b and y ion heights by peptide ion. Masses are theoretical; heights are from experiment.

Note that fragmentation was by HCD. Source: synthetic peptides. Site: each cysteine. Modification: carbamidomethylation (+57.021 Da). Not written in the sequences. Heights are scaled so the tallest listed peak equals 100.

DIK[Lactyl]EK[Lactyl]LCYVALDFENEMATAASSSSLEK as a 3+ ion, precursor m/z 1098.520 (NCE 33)
147.1128	35	y1
229.1183	27	b2
276.1554	36	y2
389.2395	25	y3
429.2344	55	b3
476.2715	48	y4
558.2770	28	b4
563.3035	43	y5
650.3356	58	y6
737.3676	95	y7
808.4047	100	y8
879.4418	86	y9
980.4895	92	y10
1051.5266	65	y11
1311.6096	5	y13

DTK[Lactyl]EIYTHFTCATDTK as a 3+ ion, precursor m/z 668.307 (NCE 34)
147.1128	34	y1
217.0819	26	b2
248.1605	100	y2
330.1660	37	b5^2
363.1874	12	y3
417.1980	18	b3
464.2351	17	y4
535.2722	8	y5
546.2406	11	b4
659.3246	4	b5

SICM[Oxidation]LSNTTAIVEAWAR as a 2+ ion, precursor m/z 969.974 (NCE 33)
175.1190	85	y1
201.1234	8	b2
246.1561	59	y2
432.2354	68	y3
503.2725	100	y4
632.3151	75	y5

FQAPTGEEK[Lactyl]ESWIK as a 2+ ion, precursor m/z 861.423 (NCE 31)
147.1128	67	y1
260.1969	9	y2
276.1343	100	b2
347.1714	31	b3
533.3082	14	y4
602.2933	5	b6
638.7882	1	b11^2
662.3508	11	y5
688.3406	27	y11^2
723.8592	14	y12^2
787.8885	5	y13^2
860.3785	4	b8
991.5095	6	y7
1120.5521	1	y8
1177.5735	22	y9
1189.5371	3	b10
1278.6212	17	y10
1375.6740	28	y11
1446.7111	16	y12
1574.7697	1	y13

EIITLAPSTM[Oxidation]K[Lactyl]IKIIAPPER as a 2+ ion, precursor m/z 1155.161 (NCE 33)
175.1190	12	y1
243.1339	11	b2
401.2143	4	y3
498.2671	100	y4
569.3042	41	y5
682.3882	21	y6
795.4723	18	y7
834.9713	15	y14^2
870.4899	4	y15^2
923.5673	7	y8
1036.6514	6	y9
1668.9353	14	y14
1739.9724	4	y15

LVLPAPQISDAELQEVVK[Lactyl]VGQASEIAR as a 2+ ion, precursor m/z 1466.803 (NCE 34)
175.1190	27	y1
213.1598	41	b2
246.1561	8	y2
359.2401	11	y3
423.2966	9	b4
575.3148	18	y5
646.3519	11	y6
831.4319	100	y8
930.5003	42	y9
1130.6165	58	y10
1229.6848	40	y11
1328.7533	28	y12
1457.7958	19	y13
1585.8544	14	y14
1698.9385	22	y15